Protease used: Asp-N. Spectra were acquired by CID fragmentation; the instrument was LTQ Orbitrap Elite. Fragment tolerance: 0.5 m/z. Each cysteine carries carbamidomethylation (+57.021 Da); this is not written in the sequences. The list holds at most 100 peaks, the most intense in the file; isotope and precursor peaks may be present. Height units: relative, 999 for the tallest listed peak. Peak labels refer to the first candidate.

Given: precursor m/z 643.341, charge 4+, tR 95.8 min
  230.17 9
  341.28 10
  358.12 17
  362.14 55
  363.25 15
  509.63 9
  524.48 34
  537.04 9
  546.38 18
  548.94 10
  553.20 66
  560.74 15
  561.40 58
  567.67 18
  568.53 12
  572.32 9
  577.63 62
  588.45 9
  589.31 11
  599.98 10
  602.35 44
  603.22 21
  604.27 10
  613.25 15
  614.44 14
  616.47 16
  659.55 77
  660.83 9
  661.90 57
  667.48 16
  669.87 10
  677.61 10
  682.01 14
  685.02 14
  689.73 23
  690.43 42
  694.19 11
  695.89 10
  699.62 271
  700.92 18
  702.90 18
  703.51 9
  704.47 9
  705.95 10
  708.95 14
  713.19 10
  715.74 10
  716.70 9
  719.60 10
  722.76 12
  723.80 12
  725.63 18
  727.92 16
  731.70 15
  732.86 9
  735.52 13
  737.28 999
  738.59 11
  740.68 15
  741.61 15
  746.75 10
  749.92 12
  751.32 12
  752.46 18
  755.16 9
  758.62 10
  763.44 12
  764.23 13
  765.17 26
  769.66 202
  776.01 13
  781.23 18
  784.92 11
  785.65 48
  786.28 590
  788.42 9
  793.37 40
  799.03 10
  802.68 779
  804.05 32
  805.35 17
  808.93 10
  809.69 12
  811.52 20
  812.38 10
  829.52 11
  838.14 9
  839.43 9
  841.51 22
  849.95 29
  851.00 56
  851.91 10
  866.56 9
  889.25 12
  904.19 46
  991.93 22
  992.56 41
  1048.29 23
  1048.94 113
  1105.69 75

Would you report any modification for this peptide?
The answer is no.

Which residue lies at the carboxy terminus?
The residue is phenylalanine (F).

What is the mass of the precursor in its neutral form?
A neutral mass of 2569.335 Da follows from (m/z − 1.00728) × 4.

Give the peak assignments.
362.14 = y3 | 363.25 = y3 13C | 602.35 = b5-NH3 | 603.22 = b5-NH3 13C | 659.55 = y6 | 699.62 = b19 3+ | 737.28 = y14 2+ or b20 3+ | 769.66 = b13 2+ or b21 3+ | 802.68 = b22 3+ | 991.93 = b18 2+ | 1048.94 = b19 2+

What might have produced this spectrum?
  DMMLKHNVKHVFGYPGGAILPVF | 0.99

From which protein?
Acetolactate synthase, mitochondrial (ilv1, P36620), residues 95 to 117.

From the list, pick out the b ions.
b18, b19 and b22.

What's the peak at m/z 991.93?
The ion at m/z 991.93 is b18 2+, corresponding to the first 18 residues (DMMLKHNVKHVFGYPGGA), charge 2+.